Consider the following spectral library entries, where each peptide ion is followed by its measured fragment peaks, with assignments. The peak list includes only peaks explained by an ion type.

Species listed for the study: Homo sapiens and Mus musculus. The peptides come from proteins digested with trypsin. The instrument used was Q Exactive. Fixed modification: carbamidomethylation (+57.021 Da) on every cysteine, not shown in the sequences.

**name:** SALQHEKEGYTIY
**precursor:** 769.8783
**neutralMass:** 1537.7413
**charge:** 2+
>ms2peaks
mass=110.071, height=281 (imm. H)
mass=131.081, height=311 (a2)
mass=136.075, height=782 (imm. Y)
mass=159.076, height=461 (b2)
mass=182.081, height=336 (y1)
mass=187.143, height=646 (int. TI-CO)
mass=215.138, height=443 (int. TI)
mass=242.149, height=289 (int. LQ)
mass=272.159, height=396 (b3)
mass=295.164, height=485 (y2)
mass=537.275, height=250 (b5)
mass=613.791, height=999 (b11-H2O^2+)
mass=622.797, height=567 (b11^2+)
mass=666.317, height=555 (b6)
mass=670.334, height=326 (b12-H2O^2+)
mass=679.340, height=212 (b12^2+)
mass=794.417, height=201 (b7)
mass=1139.531, height=401 (y9)
mass=1143.533, height=343 (b10)
mass=1226.570, height=253 (b11-H2O)
mass=1244.587, height=396 (b11)
Confidence: confident, 99%

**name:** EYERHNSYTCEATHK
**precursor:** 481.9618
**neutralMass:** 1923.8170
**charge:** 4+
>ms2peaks
mass=133.043, height=829 (imm. C(cam))
mass=136.076, height=999 (imm. Y)
mass=147.112, height=521 (y1)
mass=239.112, height=309 (b5^3+)
mass=265.118, height=445 (a2)
mass=266.161, height=339 (y2-H2O)
mass=284.171, height=550 (y2)
mass=385.218, height=590 (y3)
mass=415.184, height=303 (b6^2+)
mass=449.692, height=995 (b7-H2O^2+)
mass=456.256, height=884 (y4)
mass=458.699, height=621 (b7^2+)
mass=531.224, height=522 (b8-H2O^2+)
mass=581.748, height=767 (b9-H2O^2+)
mass=585.299, height=327 (y5)
Confidence: confident, 99%